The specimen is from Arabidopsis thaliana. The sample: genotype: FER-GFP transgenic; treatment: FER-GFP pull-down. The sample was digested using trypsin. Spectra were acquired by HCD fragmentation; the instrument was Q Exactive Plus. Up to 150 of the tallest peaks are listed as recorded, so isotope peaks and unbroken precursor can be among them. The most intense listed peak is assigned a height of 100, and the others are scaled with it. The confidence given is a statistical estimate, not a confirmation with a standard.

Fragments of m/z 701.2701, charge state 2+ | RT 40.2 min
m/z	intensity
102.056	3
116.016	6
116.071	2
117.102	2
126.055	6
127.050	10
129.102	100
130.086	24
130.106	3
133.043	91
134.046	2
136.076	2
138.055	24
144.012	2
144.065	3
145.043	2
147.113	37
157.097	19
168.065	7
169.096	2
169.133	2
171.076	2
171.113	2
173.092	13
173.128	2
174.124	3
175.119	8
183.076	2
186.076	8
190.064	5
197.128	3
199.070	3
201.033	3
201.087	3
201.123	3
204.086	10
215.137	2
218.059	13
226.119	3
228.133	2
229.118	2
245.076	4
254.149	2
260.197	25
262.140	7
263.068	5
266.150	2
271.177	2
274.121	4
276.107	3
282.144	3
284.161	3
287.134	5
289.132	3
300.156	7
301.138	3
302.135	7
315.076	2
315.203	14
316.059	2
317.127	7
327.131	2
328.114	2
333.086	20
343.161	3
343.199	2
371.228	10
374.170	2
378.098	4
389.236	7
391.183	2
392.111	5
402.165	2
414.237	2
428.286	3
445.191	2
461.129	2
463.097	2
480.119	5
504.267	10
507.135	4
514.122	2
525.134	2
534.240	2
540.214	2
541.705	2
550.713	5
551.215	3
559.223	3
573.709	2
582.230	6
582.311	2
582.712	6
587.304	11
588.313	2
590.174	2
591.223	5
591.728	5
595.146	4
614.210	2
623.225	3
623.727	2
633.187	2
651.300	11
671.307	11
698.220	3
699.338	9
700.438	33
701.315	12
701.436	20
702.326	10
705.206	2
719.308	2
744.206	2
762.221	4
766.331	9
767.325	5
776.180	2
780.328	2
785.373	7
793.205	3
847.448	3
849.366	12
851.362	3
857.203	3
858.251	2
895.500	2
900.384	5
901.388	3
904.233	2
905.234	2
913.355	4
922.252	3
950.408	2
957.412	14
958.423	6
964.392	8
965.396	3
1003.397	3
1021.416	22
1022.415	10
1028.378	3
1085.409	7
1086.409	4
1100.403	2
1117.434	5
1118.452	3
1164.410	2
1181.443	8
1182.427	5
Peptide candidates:
1) GVC[Carbamidomethyl]GDM[Oxidation]DM[Oxidation]DEIK 99%
Mass error: -0.1 ppm
Backbone bonds with an ion: 10 of 11
Peaks accounted for: 102.06 is imm(E); 129.10 is a2; 130.09 is y1-17; 130.11 is a2 M+1; 133.04 is imm(C(cam)); 134.05 is imm(C(cam)) M+1; 147.11 is y1; 157.10 is b2; 260.20 is y2; 289.13 is a3; 317.13 is b3; 333.09 is int. C[Carbamidomethyl]GD; 371.23 is y3-18; 378.10 is int. DM[Oxidation]D; 389.24 is y3; 392.11 is int. M[Oxidation]DE; 480.12 is int. C[Carbamidomethyl]GDM[Oxidation]; 504.27 is y4; 507.14 is int. DM[Oxidation]DE; 525.13 is int. DM[Oxidation]DM[Oxidation]; 587.30 is y5-64; 588.31 is y5-64 M+1; 591.22 is y10-64^2+; 591.73 is y10-64^2+ M+1; 623.23 is y10^2+; 623.73 is y10^2+ M+1; 651.30 is y5; 702.33 is y6-64; 766.33 is y6; 849.37 is y7-64; 913.36 is y7; 964.39 is y8-64; 965.40 is y8-64 M+1; 1021.42 is y9-64; 1022.42 is y9-64 M+1; 1028.38 is y8; 1085.41 is y9; 1086.41 is y9 M+1; 1181.44 is y10-64